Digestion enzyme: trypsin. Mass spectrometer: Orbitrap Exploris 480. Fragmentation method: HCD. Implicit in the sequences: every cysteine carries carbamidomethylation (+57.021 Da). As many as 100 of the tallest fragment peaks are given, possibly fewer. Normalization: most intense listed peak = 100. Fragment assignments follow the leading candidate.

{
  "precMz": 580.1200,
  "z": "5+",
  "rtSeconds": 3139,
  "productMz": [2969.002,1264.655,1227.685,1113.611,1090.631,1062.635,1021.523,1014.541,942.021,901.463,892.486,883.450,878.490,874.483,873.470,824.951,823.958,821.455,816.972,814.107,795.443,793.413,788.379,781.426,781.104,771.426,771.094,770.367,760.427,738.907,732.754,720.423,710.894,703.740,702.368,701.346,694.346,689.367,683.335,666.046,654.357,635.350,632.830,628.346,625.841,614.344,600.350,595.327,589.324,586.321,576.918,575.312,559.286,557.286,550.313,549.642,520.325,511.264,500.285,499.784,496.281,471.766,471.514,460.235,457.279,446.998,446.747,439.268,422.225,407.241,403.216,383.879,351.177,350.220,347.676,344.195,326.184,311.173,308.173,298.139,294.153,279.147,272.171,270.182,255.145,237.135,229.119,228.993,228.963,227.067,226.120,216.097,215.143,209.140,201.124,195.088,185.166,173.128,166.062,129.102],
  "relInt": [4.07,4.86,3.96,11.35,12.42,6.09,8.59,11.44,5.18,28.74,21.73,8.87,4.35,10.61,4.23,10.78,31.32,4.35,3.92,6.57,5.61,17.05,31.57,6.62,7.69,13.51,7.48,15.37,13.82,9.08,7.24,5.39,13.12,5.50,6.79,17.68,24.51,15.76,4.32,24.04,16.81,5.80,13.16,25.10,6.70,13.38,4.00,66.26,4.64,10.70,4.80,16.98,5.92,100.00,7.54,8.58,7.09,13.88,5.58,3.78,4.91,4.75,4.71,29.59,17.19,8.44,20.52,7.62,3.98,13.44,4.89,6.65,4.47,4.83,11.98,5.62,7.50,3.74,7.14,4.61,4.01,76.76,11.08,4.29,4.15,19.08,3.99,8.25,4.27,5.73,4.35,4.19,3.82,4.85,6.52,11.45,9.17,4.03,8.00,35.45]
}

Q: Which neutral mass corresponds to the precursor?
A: 2895.564 Da [(m/z − 1.00728) × 5].

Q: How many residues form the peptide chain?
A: The peptide has 27 residues.

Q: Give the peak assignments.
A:
y5	557.286
y5 2+	279.147
y16 3+	595.327
b8	788.379
y15 2+	823.958
y4	460.235
b9	901.463
y17 3+	628.346
y6	694.346
y18 3+	666.046
y8	892.486
y8 2+	446.747
internal-VH	237.135
b7	701.346
b5	457.279
y7	793.413
y10 2+	575.312
b13 2+	654.357
y12 2+	689.367
b8-H2O	770.367
y9 2+	511.264
b15 2+	760.427
y21 3+ 13C	771.426
internal-LVHG	407.241
y11 2+	632.830
b14 2+	710.894
y6 2+	347.676
internal-HG	195.088
b10	1014.541
b11	1113.611
y2	272.171
b6	586.321
b17 2+	874.483
y13 2+	738.907
b9-H2O	883.450
y9	1021.523
y15 3+	549.642
b5-H2O	439.268
b4-H2O	326.184
y21 3+	771.094
y20 3+	732.754
internal-HGL	308.173
b12 2+	625.841
y10 3+	383.879
y22 3+	814.107
internal-SI	201.124
b4	344.195
y14 2+	795.443
y19 3+	703.740
y17 2+	942.021
y3	403.216
y11	1264.655
internal-VH-CO	209.140
internal-LVH	350.220
b7 2+	351.177
b3-NH3	226.120
b7-H2O	683.335
internal-GLV	270.182
a9	873.470
internal-GGT	216.097
y2-NH3	255.145
internal-SI-CO	173.128
internal-LD	229.119
y11 3+	422.225
b16 2+	816.972

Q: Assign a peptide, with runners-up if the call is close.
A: KGGTIEDSILVHGLVLDKEVVHPGMPR
How sure: 0.99

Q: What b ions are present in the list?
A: b4, b5, b6, b7, b8, b9, b10, b11, b12, b13, b14, b15, b16 and b17.